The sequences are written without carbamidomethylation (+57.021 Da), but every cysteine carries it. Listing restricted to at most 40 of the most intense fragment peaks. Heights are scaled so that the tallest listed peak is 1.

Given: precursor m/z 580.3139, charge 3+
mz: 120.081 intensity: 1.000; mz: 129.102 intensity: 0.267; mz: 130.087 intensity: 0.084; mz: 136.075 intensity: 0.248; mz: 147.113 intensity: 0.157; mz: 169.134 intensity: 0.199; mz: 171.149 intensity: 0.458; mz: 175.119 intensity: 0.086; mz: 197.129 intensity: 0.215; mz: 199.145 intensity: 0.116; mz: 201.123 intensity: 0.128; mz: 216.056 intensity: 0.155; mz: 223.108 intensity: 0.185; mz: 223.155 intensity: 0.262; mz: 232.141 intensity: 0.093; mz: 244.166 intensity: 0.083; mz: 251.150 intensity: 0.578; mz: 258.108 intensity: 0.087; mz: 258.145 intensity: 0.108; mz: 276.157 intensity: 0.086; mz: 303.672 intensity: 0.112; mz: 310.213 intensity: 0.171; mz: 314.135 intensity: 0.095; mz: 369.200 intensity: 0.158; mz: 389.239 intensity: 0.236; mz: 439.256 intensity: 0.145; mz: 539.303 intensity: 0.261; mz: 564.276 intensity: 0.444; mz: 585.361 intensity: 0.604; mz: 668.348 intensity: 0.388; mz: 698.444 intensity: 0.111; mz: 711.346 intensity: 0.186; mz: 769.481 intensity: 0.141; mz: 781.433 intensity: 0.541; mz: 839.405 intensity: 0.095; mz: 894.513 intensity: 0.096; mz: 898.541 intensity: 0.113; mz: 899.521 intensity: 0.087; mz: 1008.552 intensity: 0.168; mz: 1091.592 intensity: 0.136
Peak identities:
- 175.12: y_1 +R
- 232.14: y_2 +G
- 369.20: y_3 +H
- 539.30: y_5 +GI
- 668.35: y_6 +E
- 781.43: y_7 +I
- 894.51: y_8 +I
- 1008.55: y_9 +N
- 199.15: b_2 +VV
- 1091.59: y_10-64
- 171.15: a_2
Suggested sequence: VVGQSIM[Oxidation]NIIEGIHGR - 99%
Modified residues: oxidation on M7 | Monoisotopic mass: 1737.9196 Da | Mass error: +0.2 ppm | Cleavages seen: 9 of 15 | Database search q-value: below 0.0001 | From protein: Ribonuclease J (rnj, A0AAX1K145) | Species: Streptococcus mutans
Apparently also in the isolation window: HLPSEFQEALPVLEK (3+, m/z 579.65): y_1 147.11, b_2 251.15, y_2 276.16, y_3 389.24, b_5 564.28, y_5 585.36, y_6 698.44, b_6 711.35, y_7 769.48, b_7 839.41

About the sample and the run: Sample species: Streptococcus mutans serotype C. Recorded for this sample: material: cytoplasmic membrane; medium: Terleckyj defined medium; genotype: wild type. Proteolysis was carried out with trypsin. Data acquired on Q Exactive HF.